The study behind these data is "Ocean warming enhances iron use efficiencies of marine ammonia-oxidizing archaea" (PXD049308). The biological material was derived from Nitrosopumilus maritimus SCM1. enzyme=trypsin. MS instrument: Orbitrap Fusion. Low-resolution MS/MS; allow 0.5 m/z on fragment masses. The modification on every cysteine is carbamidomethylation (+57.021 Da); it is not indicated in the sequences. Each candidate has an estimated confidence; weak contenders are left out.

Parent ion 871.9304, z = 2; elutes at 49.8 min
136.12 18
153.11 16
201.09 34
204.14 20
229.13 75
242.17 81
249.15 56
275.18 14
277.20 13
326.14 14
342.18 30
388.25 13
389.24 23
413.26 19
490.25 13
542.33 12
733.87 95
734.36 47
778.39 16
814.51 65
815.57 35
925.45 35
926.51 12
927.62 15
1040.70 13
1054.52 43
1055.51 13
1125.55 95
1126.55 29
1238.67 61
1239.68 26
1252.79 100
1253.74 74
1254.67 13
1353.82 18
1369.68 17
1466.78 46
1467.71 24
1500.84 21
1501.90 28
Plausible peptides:
- YIPMIAEFCTELAGK	high
Modified residues: only the fixed ones; Molecular formula: C79H123N17O23S2; Protein: Type 2 DNA topoisomerase 6 subunit B (top6B, A9A3P2); Species: Nitrosopumilus maritimus; Neutral mass: 1741.846 Da; Residues the ladder does not order: Y1-I2, C9-E11, G14-K15
Peak assignments:
204.14  y2
275.18  y3
388.25  y4
778.39  y7
925.45  y8
1054.52  y9
1125.55  y10
1238.67  y11
1369.68  y12
1466.78  y13
733.87  y13^2+
277.20  b2
249.15  a2
926.51  y8 iso1
1055.51  y9 iso1
1126.55  y10 iso1
1239.68  y11 iso1
1467.71  y13 iso1